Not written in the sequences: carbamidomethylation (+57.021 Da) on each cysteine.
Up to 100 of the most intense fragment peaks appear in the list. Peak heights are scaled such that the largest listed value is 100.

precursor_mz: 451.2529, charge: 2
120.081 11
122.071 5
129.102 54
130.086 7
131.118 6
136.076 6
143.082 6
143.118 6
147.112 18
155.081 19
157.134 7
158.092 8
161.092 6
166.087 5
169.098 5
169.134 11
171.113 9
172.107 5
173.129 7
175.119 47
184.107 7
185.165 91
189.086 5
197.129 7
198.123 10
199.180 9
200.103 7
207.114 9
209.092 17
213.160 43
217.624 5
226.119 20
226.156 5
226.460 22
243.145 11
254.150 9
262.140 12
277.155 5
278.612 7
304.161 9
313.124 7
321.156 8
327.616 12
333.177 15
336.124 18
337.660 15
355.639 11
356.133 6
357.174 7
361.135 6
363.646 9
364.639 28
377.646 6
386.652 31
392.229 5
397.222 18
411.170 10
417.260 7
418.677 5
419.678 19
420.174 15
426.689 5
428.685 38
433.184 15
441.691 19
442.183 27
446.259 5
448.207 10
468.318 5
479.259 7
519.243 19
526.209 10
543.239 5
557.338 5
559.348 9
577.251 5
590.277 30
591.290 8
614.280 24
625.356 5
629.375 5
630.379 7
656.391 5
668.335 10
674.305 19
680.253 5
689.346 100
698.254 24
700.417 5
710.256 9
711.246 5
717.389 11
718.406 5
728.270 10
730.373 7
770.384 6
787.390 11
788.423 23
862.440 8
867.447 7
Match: IVVAADADK
Posterior probability: 99%
Mass error: -0.4 ppm; Intensity explained: 32%; Backbone bonds with an ion: 8 of 8; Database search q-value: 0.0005; Measured neutral mass: 900.491 Da; Order taken from the database: none
Identified fragments: {"y_1-H2O": 129.102, "y_1-NH3": 130.086, "y_1": 147.112, "a_2": 185.165, "b_2": 213.160, "y_2": 262.140, "y_3": 333.177, "int(VAAD)": 357.174, "y_4": 448.207, "y_5": 519.243, "y_6": 590.277, "y_7": 689.346, "y_8": 788.423}

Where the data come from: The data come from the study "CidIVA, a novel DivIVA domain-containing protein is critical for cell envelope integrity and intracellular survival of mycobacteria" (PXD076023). Sample details: organism: Mycobacterium smegmatis; material: cell lysate immunoprecipitate; treatment: anti-FLAG pull-down; time: 12 h growth. The sample was digested using trypsin. Tandem mass spectra were obtained on orbitrap by means of HCD fragmentation.